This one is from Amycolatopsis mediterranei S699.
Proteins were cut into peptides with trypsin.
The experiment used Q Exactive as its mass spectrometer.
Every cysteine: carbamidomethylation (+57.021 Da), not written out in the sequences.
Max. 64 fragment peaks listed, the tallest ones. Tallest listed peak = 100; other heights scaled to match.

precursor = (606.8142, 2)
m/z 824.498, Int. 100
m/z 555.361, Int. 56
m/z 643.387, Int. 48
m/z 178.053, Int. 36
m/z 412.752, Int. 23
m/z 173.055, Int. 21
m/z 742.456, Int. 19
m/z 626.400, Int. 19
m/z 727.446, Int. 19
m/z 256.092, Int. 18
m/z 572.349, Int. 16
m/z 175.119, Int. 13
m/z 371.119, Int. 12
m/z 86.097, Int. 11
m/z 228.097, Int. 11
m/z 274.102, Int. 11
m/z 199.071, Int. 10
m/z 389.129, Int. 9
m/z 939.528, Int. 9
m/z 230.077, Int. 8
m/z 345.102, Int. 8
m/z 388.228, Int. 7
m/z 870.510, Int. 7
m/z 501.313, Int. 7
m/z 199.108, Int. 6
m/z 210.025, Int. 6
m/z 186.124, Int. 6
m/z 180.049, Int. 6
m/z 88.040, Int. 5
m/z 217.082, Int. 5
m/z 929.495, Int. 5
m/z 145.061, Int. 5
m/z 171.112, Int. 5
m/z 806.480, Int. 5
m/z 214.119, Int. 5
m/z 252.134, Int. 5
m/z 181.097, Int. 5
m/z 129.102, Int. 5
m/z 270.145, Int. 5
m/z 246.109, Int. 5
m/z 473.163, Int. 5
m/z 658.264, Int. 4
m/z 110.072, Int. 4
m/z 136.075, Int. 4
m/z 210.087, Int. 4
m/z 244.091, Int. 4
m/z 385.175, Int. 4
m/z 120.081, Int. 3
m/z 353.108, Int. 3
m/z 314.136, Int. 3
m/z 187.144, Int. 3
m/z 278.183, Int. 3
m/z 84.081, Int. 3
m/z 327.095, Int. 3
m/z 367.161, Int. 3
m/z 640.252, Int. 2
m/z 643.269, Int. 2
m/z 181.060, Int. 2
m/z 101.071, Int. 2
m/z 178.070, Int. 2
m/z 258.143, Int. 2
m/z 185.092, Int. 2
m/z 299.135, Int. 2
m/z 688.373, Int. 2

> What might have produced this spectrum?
{"DGTDPTAPGLIR": "99%"}

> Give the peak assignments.
86.097 -> immonium L/I | 88.040 -> a1 | 145.061 -> a2 | 171.112 -> internal-GL | 173.055 -> b2 | 175.119 -> y1 | 181.097 -> internal-PT-H2O | 199.071 -> internal-TD-H2O | 199.108 -> internal-PT | 217.082 -> internal-TD | 246.109 -> a3 | 252.134 -> internal-PTA-H2O | 256.092 -> b3-H2O | 270.145 -> internal-PTA | 274.102 -> b3 | 314.136 -> internal-TDP | 371.119 -> b4-H2O | 385.175 -> internal-DPTA | 389.129 -> b4 | 412.752 -> y8^2+ | 555.361 -> y5 | 626.400 -> y6 | 640.252 -> b7-H2O | 658.264 -> b7 | 727.446 -> y7 | 806.480 -> y8-H2O | 824.498 -> y8 | 939.528 -> y9
Apparently also in the isolation window: DGGDQVAALAAAR, 2+, precursor 607.81. Ions: 230.077 -> b3 | 345.102 -> b4 | 388.228 -> y4 | 473.163 -> b5 | 501.313 -> y5 | 572.349 -> y6 | 643.269 -> b7 | 643.387 -> y7 | 742.456 -> y8 | 870.510 -> y9